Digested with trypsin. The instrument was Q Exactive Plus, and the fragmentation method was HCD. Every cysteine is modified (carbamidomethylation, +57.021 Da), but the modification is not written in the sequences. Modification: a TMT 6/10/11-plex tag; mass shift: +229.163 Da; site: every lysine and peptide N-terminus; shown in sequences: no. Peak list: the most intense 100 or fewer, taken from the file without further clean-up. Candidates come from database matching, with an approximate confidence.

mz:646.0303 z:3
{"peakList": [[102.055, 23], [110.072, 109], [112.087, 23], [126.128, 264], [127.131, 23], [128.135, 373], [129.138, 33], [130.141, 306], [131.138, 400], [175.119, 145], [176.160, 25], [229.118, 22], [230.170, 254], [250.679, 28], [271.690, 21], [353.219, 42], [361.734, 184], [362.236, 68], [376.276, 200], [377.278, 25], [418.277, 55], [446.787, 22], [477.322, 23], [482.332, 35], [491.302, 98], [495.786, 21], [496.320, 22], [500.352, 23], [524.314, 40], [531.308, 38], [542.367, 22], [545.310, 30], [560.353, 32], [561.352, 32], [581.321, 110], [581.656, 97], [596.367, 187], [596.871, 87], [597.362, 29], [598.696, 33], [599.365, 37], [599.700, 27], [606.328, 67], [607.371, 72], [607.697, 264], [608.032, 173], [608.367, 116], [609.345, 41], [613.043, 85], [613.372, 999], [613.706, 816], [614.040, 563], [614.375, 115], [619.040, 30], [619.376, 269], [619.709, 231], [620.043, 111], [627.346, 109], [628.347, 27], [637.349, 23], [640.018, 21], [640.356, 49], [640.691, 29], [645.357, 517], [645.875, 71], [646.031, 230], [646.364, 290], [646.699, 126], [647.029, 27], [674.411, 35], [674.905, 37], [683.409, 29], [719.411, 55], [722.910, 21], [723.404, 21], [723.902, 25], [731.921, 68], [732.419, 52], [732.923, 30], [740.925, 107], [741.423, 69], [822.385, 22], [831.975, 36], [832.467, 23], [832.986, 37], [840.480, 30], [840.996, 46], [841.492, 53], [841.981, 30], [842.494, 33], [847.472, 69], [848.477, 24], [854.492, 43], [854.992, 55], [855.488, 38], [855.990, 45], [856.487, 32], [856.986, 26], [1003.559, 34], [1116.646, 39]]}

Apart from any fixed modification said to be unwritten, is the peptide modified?
Yes, it has phosphorylation on T4.

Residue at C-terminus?
Lysine, written K.

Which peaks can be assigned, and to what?
y1 +K 376.276, y2 +D 491.302, y3 +D 606.328, y4 +L 719.411, y5 +Q 847.472, y7 +GV 1003.559, y8 +L 1116.646, b2 +RR 542.367, b2(2+) 271.690, b7(2+) 545.310, b8(2+) +Q 609.345, b10(2+) +LD 723.404, b4-H3PO4(2+) 361.734, b5-H3PO4(2+) 418.277, b6-H3PO4(2+) 446.787, b7-H3PO4(2+) 496.320, b8-H3PO4(2+) 560.353, b10-H3PO4(2+) 674.411, b11-H3PO4(2+) 731.921, precursor-H3PO4(3+) 613.372, precursor-H2O(3+) 640.018, precursor-NH3(3+) 640.356, precursor(3+) 646.031, internal LD 229.118, R-NH3 immonium 112.087, cleaved tag 230.170, tag reporter 126.128, tag reporter 127.131, tag reporter 128.135, tag reporter 129.138, tag reporter 130.141, tag reporter 131.138, b4-H3PO4(2+) iso1 362.236, y1 iso1 377.278, precursor-H3PO4(3+) iso1 613.706, precursor-H3PO4(3+) iso2 614.040, precursor-H3PO4(3+) iso3 614.375, precursor-NH3(3+) iso1 640.691, precursor(3+) iso1 646.364, precursor(3+) iso2 646.699, precursor(3+) iso3 647.029, b10(2+) iso1 723.902, b11-H3PO4(2+) iso1 732.419, b11-H3PO4(2+) iso2 732.923, y5 iso1 848.477

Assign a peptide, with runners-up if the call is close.
RRPT[+79.9663]LGVQLDDK
Match confidence: almost certain, 99%